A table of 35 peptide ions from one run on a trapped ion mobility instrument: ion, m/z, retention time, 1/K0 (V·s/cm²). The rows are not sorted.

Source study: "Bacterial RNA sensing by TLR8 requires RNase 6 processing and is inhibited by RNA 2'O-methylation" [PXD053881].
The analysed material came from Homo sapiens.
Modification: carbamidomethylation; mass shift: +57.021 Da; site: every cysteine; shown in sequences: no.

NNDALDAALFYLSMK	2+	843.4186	89.9	1.130
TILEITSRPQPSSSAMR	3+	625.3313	41.6	0.830
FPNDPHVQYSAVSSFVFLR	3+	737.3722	81.0	0.891
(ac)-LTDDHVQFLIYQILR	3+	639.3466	92.3	0.890
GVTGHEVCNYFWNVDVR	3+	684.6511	67.0	0.870
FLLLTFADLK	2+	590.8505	87.9	0.924
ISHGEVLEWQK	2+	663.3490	29.5	0.929
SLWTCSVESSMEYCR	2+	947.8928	66.9	1.098
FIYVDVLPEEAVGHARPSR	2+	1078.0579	80.8	1.275
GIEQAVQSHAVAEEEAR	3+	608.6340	35.3	0.821
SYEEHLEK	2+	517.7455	7.7	0.860
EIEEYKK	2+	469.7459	5.9	0.808
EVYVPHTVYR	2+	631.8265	28.3	0.914
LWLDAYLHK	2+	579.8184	68.0	0.893
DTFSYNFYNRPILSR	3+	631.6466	68.2	0.878
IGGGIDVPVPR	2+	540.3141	50.3	0.835
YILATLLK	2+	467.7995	69.8	0.834
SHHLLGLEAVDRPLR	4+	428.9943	38.3	0.775
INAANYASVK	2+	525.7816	21.0	0.844
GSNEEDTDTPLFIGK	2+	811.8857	50.7	1.026
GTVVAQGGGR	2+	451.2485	6.0	0.797
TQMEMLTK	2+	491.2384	23.0	0.812
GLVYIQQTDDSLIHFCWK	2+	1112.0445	82.4	1.276
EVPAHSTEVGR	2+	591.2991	7.1	0.928
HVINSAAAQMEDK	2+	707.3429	13.9	0.966
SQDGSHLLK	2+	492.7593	7.4	0.834
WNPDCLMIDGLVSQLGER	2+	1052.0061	89.6	1.179
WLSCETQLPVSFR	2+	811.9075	73.4	1.039
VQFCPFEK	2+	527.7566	45.1	0.844
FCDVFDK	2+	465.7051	36.0	0.804
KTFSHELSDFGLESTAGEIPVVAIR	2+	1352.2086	77.7	1.316
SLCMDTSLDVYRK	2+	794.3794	47.2	1.064
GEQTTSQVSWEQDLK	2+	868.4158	45.4	1.083
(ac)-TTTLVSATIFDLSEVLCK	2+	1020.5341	95.5	1.298
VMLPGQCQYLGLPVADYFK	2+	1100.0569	87.1	1.254